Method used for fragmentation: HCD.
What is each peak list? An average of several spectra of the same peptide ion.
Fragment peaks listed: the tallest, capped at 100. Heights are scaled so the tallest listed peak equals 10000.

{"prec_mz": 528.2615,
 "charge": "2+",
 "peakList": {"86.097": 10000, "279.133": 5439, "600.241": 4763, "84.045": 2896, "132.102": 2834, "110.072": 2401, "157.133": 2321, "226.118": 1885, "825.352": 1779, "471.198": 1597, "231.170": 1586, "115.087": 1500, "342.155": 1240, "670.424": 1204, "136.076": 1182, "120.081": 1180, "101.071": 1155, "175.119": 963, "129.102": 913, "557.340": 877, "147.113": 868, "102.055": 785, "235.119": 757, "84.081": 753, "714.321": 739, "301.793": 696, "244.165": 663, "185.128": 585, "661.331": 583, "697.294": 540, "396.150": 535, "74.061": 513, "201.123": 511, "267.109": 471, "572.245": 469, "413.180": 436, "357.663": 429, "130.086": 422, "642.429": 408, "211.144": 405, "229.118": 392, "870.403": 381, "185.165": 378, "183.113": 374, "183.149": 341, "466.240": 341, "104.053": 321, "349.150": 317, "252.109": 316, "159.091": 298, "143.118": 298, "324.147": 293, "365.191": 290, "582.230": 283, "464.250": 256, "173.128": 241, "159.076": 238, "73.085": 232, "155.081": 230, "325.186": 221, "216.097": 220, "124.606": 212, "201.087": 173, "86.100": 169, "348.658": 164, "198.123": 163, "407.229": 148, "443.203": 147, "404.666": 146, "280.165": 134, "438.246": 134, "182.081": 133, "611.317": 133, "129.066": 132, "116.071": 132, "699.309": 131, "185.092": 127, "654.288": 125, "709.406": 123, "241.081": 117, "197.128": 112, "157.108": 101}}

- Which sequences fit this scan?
  GFHEEPQVL (secure)

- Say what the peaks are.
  {"86.097": "imm(L/I)", "600.241": "b5", "84.045": "imm(E-H2O)", "132.102": "y1", "110.072": "imm(H)", "226.118": "PQ internal", "825.352": "b7", "471.198": "b4", "231.170": "y2", "342.155": "b3", "120.081": "imm(F)", "101.071": "imm(Q)", "102.055": "imm(E)", "697.294": "b6", "396.150": "HEE internal", "267.109": "HE internal", "572.245": "a5", "413.180": "b7++", "349.150": "b6++", "324.147": "b3-H2O", "582.230": "b5-H2O", "325.186": "PQV internal", "198.123": "PQ-CO internal", "443.203": "a4", "404.666": "b7-NH3++"}

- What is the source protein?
  Methionine aminopeptidase (map, P0AE18), residues 176 to 184.

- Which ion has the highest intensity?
  m/z 86.097 is due to imm(L/I), that is, the immonium ion of leucine or isoleucine.

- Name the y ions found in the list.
  y1 and y2.